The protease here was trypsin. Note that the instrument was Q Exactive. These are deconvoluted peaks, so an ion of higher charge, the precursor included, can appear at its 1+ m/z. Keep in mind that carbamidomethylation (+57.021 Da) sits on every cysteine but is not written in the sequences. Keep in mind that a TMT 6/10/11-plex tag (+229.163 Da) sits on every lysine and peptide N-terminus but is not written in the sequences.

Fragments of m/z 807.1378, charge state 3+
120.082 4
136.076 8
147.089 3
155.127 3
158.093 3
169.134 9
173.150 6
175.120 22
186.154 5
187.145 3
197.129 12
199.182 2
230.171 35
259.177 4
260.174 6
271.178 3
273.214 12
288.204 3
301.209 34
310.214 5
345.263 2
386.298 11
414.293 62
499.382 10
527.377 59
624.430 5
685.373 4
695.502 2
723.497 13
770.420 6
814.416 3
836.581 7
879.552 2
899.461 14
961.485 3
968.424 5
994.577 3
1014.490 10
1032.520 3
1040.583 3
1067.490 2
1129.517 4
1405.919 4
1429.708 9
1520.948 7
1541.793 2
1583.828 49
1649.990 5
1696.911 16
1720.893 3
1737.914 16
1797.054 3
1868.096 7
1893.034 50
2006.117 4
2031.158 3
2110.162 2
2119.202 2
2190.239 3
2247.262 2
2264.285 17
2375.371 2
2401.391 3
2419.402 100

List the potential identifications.
ALIPVLPKDDEFAYTIR [99%]

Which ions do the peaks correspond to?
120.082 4 F immonium
136.076 8 Y immonium
147.089 3 unassigned
155.127 3 unassigned
158.093 3 y1-NH3
169.134 9 int PV-CO
173.150 6 unassigned
175.120 22 y1
186.154 5 unassigned
187.145 3 unassigned
197.129 12 int PV
199.182 2 unassigned
230.171 35 tag ion
259.177 4 unassigned
260.174 6 unassigned
271.178 3 y2-NH3
273.214 12 a1
288.204 3 y2
301.209 34 b1
310.214 5 int IPV
345.263 2 unassigned
386.298 11 a2
414.293 62 b2
499.382 10 a3
527.377 59 b3
624.430 5 b4
685.373 4 int PKDD
695.502 2 a5
723.497 13 b5
770.420 6 y6
814.416 3 int PKDDE
836.581 7 b6
879.552 2 int PVLPKD
899.461 14 y7
961.485 3 int PKDDEF
968.424 5 unassigned
994.577 3 unassigned
1014.490 10 y8
1032.520 3 unassigned
1040.583 3 unassigned
1067.490 2 unassigned
1129.517 4 y9
1405.919 4 b9
1429.708 9 unassigned
1520.948 7 b10
1541.793 2 unassigned
1583.828 49 y11
1649.990 5 b11
1696.911 16 y12
1720.893 3 unassigned
1737.914 16 unassigned
1797.054 3 b12
1868.096 7 b13
1893.034 50 y14
2006.117 4 y15
2031.158 3 b14
2110.162 2 unassigned
2119.202 2 y16
2190.239 3 unassigned
2247.262 2 unassigned
2264.285 17 unassigned
2375.371 2 unassigned
2401.391 3 unassigned
2419.402 100 p

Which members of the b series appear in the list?
b1, b2, b3, b4, b5, b6, b9, b10, b11, b12, b13 and b14.

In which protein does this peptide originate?
Polyribonucleotide nucleotidyltransferase (pnp, Q0KCT4), residues 412 to 428.

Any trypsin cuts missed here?
Missed sites: 1, after K8.